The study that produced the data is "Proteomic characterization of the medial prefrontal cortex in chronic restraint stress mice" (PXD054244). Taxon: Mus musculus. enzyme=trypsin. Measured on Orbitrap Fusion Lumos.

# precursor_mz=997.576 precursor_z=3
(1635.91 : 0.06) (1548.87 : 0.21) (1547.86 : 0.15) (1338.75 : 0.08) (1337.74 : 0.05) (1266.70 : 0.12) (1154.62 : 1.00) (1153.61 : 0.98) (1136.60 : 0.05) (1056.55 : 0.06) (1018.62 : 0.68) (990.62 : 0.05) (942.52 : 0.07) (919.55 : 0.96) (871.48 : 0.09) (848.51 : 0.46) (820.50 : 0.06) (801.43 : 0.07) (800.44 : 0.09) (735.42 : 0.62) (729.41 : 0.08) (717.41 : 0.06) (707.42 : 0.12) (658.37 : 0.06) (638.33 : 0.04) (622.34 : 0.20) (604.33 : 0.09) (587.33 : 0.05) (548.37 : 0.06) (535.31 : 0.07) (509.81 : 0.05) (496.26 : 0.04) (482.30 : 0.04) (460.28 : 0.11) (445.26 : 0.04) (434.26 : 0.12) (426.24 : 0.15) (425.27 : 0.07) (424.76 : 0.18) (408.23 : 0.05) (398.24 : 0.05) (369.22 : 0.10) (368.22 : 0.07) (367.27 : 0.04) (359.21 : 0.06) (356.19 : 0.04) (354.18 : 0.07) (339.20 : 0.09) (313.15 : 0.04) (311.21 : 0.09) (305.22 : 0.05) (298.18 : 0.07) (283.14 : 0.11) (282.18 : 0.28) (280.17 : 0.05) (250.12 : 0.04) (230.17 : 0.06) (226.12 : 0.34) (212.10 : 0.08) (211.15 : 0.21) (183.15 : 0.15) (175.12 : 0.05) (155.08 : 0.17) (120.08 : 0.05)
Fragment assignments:
  175.12 y1
  445.26 y5
  587.33 y7
  658.37 y8
  729.41 y9
  800.44 y10
  871.48 y11
  942.52 y12
  1153.61 y14
  1266.70 y15
  1337.74 y16
  1547.86 y18
  434.26 b1
  535.31 b2
  622.34 b3
  735.42 b4
  848.51 b5
  919.55 b6
  1018.62 b7
  1136.60 y14-17
  604.33 b3-18
  717.41 b4-18
  707.42 a4
  990.62 a7
  155.08 int. PG
  183.15 int. PL-28
  211.15 int. PL
  212.10 int. PN
  226.12 int. PGA
  280.17 int. LSP-18
  282.18 int. PLA
  283.14 int. PNA
  298.18 int. LSP
  339.20 int. PGAL
  354.18 int. PNAA
  369.22 int. ALSP
  426.24 int. PGALS
  496.26 int. PNAAAA
  305.22 whole tag
  1154.62 y14 13C
  1338.75 y16 13C
  1548.87 y18 13C
Assignment: (+304.21)-ETSLLAVPGALSPLAIPNAAAAAAAAAAGR
Confidence: 99%
Modifications: a TMTpro tag on the N-terminus | Molecular formula: C126[13C]7H225N35[15N]2O40 | Theoretical neutral mass: 2989.6885 Da | Intensity explained: 86% | Bond coverage: 19 of 29 | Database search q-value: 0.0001 | Source protein: Polypyrimidine tract-binding protein 2 (Ptbp2, Q91Z31) | Species: Mus musculus | Measured neutral mass: 2989.706 Da | Residues the ladder does not order: P8-S12, P13-L14, P17-N18, A26-G29